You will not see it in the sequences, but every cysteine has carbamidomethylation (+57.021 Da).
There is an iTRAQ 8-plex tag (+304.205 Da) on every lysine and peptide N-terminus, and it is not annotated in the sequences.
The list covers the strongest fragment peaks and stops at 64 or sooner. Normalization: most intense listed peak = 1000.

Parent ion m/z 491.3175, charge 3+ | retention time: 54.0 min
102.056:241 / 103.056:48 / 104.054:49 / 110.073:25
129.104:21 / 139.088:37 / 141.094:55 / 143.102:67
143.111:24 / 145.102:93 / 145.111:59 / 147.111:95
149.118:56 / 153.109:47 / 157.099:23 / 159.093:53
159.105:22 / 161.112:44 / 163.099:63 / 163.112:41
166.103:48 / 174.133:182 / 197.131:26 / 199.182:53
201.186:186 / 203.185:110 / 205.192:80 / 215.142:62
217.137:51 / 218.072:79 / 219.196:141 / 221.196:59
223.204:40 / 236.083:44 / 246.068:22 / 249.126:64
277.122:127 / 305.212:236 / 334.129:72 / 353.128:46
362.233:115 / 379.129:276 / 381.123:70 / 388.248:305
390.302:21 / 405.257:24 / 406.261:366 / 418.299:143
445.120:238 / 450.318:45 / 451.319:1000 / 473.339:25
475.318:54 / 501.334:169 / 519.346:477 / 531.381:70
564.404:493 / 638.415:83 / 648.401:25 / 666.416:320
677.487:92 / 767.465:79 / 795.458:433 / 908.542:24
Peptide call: TIFEIIK [high]
PTMs: only the fixed ones; Monoisotopic mass: 1470.9271 Da; Intensity explained: 54%; Cleavages seen: 6 of 6; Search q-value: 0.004; Precursor neutral mass: 1470.931 Da; Order not fixed by the main ion series: none
Ions assigned:
102.056:241 = immonium E / 103.056:48 = n/a / 104.054:49 = n/a / 110.073:25 = n/a
129.104:21 = n/a / 139.088:37 = n/a / 141.094:55 = n/a / 143.102:67 = n/a
143.111:24 = n/a / 145.102:93 = n/a / 145.111:59 = n/a / 147.111:95 = n/a
149.118:56 = n/a / 153.109:47 = n/a / 157.099:23 = n/a / 159.093:53 = n/a
159.105:22 = n/a / 161.112:44 = n/a / 163.099:63 = n/a / 163.112:41 = n/a
166.103:48 = n/a / 174.133:182 = n/a / 197.131:26 = n/a / 199.182:53 = n/a
201.186:186 = n/a / 203.185:110 = n/a / 205.192:80 = n/a / 215.142:62 = n/a
217.137:51 = n/a / 218.072:79 = n/a / 219.196:141 = n/a / 221.196:59 = n/a
223.204:40 = n/a / 236.083:44 = n/a / 246.068:22 = n/a / 249.126:64 = int(FE-28)
277.122:127 = int(FE) / 305.212:236 = whole tag / 334.129:72 = n/a / 353.128:46 = n/a
362.233:115 = n/a / 379.129:276 = n/a / 381.123:70 = n/a / 388.248:305 = n/a
390.302:21 = n/a / 405.257:24 = n/a / 406.261:366 = b1 / 418.299:143 = n/a
445.120:238 = n/a / 450.318:45 = n/a / 451.319:1000 = y1 / 473.339:25 = n/a
475.318:54 = n/a / 501.334:169 = b2-18 / 519.346:477 = b2 / 531.381:70 = n/a
564.404:493 = y2 / 638.415:83 = a3 / 648.401:25 = b3-18 / 666.416:320 = b3
677.487:92 = y3 / 767.465:79 = a4 / 795.458:433 = b4 / 908.542:24 = b5

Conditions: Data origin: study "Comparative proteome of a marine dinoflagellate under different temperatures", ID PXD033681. Source organism: Prorocentrum donghaiense. The study asks how temperature changes the proteome of the marine dinoflagellate Prorocentrum donghaiense. Cultures were acclimated semi-continuously at 19, 22, 25 and 28 °C, and two biological replicates per temperature were combined in one iTRAQ 8-plex set that was fractionated before LC-MS/MS. The sample: material: cells; medium: K medium in filtered seawater (30 psu); itraq mix: 19, 22, 25 and 28 °C, two biological replicates each. The proteins had been digested by trypsin. Acquisition details: instrument Q Exactive, fragmentation HCD.